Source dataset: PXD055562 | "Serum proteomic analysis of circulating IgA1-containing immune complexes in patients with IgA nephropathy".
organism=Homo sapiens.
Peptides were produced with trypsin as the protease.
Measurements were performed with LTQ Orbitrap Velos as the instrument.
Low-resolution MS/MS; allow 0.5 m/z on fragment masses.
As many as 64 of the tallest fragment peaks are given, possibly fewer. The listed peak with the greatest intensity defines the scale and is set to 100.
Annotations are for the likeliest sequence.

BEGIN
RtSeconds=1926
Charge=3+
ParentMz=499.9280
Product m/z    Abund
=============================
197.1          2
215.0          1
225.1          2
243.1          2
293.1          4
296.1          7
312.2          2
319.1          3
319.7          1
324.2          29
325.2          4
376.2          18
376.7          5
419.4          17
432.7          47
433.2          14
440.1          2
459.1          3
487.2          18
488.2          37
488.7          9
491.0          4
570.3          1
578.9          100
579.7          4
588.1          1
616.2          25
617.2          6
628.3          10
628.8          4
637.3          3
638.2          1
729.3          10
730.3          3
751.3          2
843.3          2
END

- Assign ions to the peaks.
  637.3 y5, 319.1 y5^2, 751.3 y6 +N, 376.2 y6^2, 432.7 y7^2 +L, 578.9 y9^2 +YE, 628.3 y10^2 +V, 419.4 y10^3, 225.1 b2-H2O, 324.2 b3-H2O, 487.2 b4-H2O, 616.2 b5-H2O, 729.3 b6-H2O, 488.2 y8-H2O^2 or b4-NH3, 617.2 b5-H2O iso1, 638.2 y5 iso1, 730.3 b6-H2O iso1

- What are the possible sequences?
  - ELVYELNPLDHR, 99%

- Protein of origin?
  Complement C4-A (C4A, P0C0L4), residues 943 to 954; number of other genes with the same peptide: 1.

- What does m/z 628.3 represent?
  The peak at m/z 628.3 comes from y10^2, that is, the last 10 residues (VYELNPLDHR), charge 2+.